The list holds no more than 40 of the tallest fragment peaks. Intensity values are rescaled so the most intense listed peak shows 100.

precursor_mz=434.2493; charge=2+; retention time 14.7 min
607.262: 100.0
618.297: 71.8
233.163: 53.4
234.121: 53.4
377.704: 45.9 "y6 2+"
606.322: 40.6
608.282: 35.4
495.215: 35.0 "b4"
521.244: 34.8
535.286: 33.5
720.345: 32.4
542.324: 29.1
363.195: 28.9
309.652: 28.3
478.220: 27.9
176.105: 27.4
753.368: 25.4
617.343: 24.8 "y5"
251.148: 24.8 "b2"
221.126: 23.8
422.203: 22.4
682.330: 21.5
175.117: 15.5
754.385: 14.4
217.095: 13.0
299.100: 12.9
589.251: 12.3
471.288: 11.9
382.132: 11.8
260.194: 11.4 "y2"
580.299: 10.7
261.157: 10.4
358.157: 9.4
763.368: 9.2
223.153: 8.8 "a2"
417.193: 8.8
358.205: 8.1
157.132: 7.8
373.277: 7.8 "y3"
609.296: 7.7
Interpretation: IHEDIIK (55%); alternatively LHEDILK (35%)
The sequence fits with Ile and with Leu.

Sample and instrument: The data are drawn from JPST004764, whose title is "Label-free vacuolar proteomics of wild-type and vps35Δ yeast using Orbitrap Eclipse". Derived from Saccharomyces cerevisiae. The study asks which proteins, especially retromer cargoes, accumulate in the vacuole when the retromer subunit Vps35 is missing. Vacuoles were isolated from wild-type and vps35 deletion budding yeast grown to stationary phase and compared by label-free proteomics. Recorded for this sample: strain: BY4741; material: isolated vacuoles; genotype: vps35 deletion; time: stationary phase. Enzyme: trypsin. The measurements used Orbitrap Eclipse as the mass spectrometer and HCD for fragmentation.